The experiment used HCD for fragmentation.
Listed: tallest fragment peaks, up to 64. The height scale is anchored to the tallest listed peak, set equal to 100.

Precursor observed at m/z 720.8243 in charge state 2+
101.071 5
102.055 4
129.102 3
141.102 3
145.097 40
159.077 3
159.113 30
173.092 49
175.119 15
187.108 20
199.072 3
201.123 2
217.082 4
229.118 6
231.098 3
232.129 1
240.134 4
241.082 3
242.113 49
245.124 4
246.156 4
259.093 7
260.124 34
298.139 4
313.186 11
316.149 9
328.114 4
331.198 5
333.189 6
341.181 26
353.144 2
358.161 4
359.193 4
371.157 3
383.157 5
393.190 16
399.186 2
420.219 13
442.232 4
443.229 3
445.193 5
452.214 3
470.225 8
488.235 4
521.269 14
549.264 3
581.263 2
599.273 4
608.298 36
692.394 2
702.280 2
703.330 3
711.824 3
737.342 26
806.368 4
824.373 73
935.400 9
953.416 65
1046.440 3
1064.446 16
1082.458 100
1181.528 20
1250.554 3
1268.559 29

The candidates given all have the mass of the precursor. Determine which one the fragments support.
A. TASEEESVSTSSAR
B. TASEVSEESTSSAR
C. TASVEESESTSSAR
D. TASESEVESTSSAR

C, that is, TASVEESESTSSAR. A count of matched b and y ions gives 10 for A, 13 for B, 16 for C and 11 for D.

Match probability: 0.99
Explained peaks: 1082.458 y10; 824.373 y8; 953.416 y9; 242.113 b3-H2O; 173.092 b2; 145.097 a2; 608.298 y6; 260.124 b3; 159.113 int(SV-CO); 1268.559 y12; 737.342 y7; 341.181 b4-H2O; 187.108 int(SV); 1181.528 y11; 1064.446 y10-H2O; 175.119 y1; 521.269 y5; 420.219 y4; 935.400 y9-H2O; 316.149 int(SVE); 470.225 b5-H2O; 259.093 int(EE); 333.189 y3; 229.118 int(VE); 331.198 a4; 445.193 int(SVEE); 488.235 b5; 102.055 imm(E); 359.193 b4; 217.082 int(ES); 806.368 y8-H2O; 246.156 y2; 358.161 int(VEE); 298.139 int(SVE-H2O); 711.824 p-H2O²⁺; 231.098 int(EE-CO); 199.072 int(ES-H2O); 241.082 int(EE-H2O); 1250.554 y12-H2O; 159.077 int(AS); 201.123 int(VE-CO); 232.129 a3